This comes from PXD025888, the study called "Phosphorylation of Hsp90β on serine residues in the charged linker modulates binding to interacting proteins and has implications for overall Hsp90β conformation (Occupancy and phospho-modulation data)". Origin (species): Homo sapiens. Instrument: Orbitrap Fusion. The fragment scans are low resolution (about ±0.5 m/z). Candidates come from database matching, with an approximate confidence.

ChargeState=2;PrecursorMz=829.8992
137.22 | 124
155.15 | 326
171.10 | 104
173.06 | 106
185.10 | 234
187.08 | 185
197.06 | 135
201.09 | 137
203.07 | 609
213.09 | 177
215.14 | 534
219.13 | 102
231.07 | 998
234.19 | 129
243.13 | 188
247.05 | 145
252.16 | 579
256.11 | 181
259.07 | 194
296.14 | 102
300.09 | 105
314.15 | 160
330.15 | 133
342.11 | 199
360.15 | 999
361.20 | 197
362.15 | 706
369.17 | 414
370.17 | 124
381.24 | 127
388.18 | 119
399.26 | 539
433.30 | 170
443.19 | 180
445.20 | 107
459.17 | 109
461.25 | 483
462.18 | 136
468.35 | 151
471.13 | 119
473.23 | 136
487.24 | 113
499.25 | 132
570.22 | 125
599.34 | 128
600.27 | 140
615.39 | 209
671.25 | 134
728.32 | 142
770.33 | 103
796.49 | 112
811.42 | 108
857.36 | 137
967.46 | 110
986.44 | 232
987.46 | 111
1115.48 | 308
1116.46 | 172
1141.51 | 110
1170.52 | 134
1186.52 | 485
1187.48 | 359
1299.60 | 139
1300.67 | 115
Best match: TEEIAEEEETVFPK(+8)
Confidence in the match: confident, 99%
Molecular formula: C66[13C]6H111N13[15N]2O29; Theoretical neutral mass: 1657.7814 Da; Explained intensity: 51%; Backbone bonds with an ion: 11 of 13; Residues the ladder does not order: T1-E2, T10-V11
Matched peaks:
mz,ion
155.15,y1
252.16,y2
399.26,y3
599.34,y5
728.32,y6
857.36,y7
986.44,y8
1115.48,y9
1186.52,y10
1299.60,y11
231.07,b2
360.15,b3
473.23,b4
234.19,y2-18
381.24,y3-18
213.09,b2-18
342.11,b3-18
203.07,a2
445.20,a4
361.20,b3 isotope
987.46,y8 isotope
1116.46,y9 isotope
1187.48,y10 isotope
1300.67,y11 isotope